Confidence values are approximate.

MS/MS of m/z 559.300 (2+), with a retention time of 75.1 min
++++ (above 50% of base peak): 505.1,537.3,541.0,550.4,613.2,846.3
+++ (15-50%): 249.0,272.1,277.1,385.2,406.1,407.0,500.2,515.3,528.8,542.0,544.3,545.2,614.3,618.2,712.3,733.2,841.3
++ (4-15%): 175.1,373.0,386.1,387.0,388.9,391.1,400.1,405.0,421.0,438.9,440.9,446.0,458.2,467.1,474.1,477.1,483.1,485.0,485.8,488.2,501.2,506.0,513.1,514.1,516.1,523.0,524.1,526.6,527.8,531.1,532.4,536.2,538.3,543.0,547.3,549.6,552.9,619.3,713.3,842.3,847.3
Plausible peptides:
1. M[Dioxidation]LEVLDIPR, fairly confident, 85%
2. something unlisted, doubtful, 15%
Modifications: dioxidation on M1; Formula: C48H84N12O16S; Monoisotopic mass: 1116.5849 Da; Bonds covered: 7 of 8; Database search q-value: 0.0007; From protein: Glycerol kinase (glpK, P0A6F4); Order not fixed by the main ion series: M1-L2
Annotation: {"y1": 175.1, "a2": 249.0, "y2": 272.1, "b2": 277.1, "y3": 385.2, "y3 isotope": 386.1, "b3": 406.1, "y4-NH3": 483.1, "b4-NH3": 488.2, "y4": 500.2, "y4 isotope": 501.2, "b4": 505.1, "b4 isotope": 506.0, "p-H2O^2+": 550.4, "y5": 613.2, "y5 isotope": 614.3, "b5": 618.2, "b5 isotope": 619.3, "y6": 712.3, "y6 isotope": 713.3, "b6": 733.2, "y7": 841.3, "y7 isotope": 842.3, "b7": 846.3, "b7 isotope": 847.3}

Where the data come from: Origin (species): Escherichia coli. Conditions of this sample: method: C18 nanoLC, Orbitrap Fusion Lumos, positive mode, DDA CID. Protein cleavage by trypsin. Fragmentation | CID. Fragment m/z values are accurate only to about 0.5.